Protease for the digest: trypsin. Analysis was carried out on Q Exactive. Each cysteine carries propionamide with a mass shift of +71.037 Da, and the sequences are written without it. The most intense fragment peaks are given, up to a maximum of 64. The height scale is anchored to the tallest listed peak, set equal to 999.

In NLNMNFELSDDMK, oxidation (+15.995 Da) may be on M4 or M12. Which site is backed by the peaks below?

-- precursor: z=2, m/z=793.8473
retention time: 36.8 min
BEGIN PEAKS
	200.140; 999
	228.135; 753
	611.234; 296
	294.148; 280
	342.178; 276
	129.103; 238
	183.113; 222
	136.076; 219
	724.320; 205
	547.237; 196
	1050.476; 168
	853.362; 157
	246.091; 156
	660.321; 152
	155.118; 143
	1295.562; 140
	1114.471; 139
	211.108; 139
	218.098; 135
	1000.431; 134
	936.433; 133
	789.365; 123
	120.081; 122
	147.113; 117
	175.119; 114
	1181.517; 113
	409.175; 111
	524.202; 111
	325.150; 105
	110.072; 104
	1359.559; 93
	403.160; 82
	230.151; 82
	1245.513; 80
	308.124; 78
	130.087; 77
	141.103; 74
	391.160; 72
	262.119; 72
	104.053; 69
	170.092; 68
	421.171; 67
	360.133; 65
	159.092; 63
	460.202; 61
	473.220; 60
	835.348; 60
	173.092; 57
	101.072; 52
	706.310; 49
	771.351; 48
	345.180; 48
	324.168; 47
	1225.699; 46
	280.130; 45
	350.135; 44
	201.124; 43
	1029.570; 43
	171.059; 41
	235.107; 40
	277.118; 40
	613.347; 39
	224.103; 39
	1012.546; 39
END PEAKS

For y2 at 294.148, y5 at 611.234 and y6 at 724.320, M12 gives a match and placement on M4 gives none. Localized to M12: NLNMNFELSDDM[Oxidation]K.

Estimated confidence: 99%
Peak assignments: a2 = 200.140, b2 = 228.135, y5 = 611.234, y2 = 294.148, b3 = 342.178, y1-18 = 129.103, internal-LS-18 = 183.113, y6 = 724.320, y5-64 = 547.237, y9-64 = 1050.476, y7 = 853.362, internal-NM = 246.091, y6-64 = 660.321, y11-64 = 1295.562, y9 = 1114.471, b2-17 = 211.108, internal-NM-28 = 218.098, y8 = 1000.431, y8-64 = 936.433, y7-64 = 789.365, Imm-F = 120.081, y1 = 147.113, y10-64 = 1181.517, y3 = 409.175, y4 = 524.202, b3-17 = 325.150, y11 = 1359.559, y2-64 = 230.151, y10 = 1245.513, y1-17 = 130.087, internal-NFE = 391.160, internal-NF = 262.119, Imm-M = 104.053, internal-NMN = 360.133, y4-64 = 460.202, b4 = 473.220, y7-18 = 835.348, y6-18 = 706.310, y3-64 = 345.180, b3-18 = 324.168, internal-LS = 201.124, y2-17 = 277.118